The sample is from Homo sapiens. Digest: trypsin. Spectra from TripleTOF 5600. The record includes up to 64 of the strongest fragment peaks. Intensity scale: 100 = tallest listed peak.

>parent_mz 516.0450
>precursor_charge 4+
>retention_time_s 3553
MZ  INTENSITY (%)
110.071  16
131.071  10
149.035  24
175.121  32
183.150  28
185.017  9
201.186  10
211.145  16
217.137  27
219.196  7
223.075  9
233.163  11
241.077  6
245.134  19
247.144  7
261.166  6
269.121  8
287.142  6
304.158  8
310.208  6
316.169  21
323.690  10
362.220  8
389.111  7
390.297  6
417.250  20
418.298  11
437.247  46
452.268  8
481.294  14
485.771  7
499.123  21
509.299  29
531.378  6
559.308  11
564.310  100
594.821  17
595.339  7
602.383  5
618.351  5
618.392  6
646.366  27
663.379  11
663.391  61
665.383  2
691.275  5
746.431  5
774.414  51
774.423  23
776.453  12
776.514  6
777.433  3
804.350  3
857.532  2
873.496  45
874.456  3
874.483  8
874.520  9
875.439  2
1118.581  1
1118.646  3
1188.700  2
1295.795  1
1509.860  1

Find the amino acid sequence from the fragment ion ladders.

Precursor record: m/z 516.0450 | charge 4+ | neutral mass 2060.151 Da.

The y ladder begins at 19.018 (water plus a proton) and is read from the C-terminus:
y1 175.121: +156.103 = R
y2 304.158: +129.037 = E
y3 417.250: +113.092 = L/I
y4 564.310: +147.060 = F
y5 663.379: +99.069 = V
y6 776.453: +113.074 = L/I
From the final y ion to the whole peptide (MH+): 1284.71 = residues not identified by this step

b series | from N-terminus | start H+ (1.007):
b2 509.299: +508.292 = a gap, perhaps F + G, after taking off the terminal +304.21
b3 646.366: +137.067 = H
b4 774.423: +128.057 = Q
b5 873.496: +99.073 = V

b 873.496 plus y 776.453 differs from the neutral mass plus two protons by 412.22 = residues not identified by this step

Sequence with mass gaps: [508.292 Da]HQV[412.22 Da]LVFLER. L stands for leucine or isoleucine, which have the same mass.

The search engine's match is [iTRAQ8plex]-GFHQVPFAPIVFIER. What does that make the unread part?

508.292: [iTRAQ8plex]-GF, 508.295 by calculation
412.22: PFAP, 412.211 by calculation
Total: 2060.151 Da calculated, 2060.151 Da from the precursor.

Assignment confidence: 99%
Peak assignments: 175.121 (y1 +R); 304.158 (y2 +E); 417.250 (y3 +I); 564.310 (y4 +F); 663.379 (y5 +V); 776.453 (y6 +I); 1188.700 (y10); 509.299 (b2 +[iTRAQ8plex]-GF); 646.366 (b3 +H); 323.690 (b3(2+)); 774.423 (b4 +Q); 873.496 (b5 +V); 437.247 (b5(2+)); 485.771 (b6(2+) +P); 559.308 (b7(2+) +F); 594.821 (b8(2+) +A); 183.150 (int(PI-28)); 211.145 (int(PI)); 247.144 (int(VF)); 110.071 (H immonium)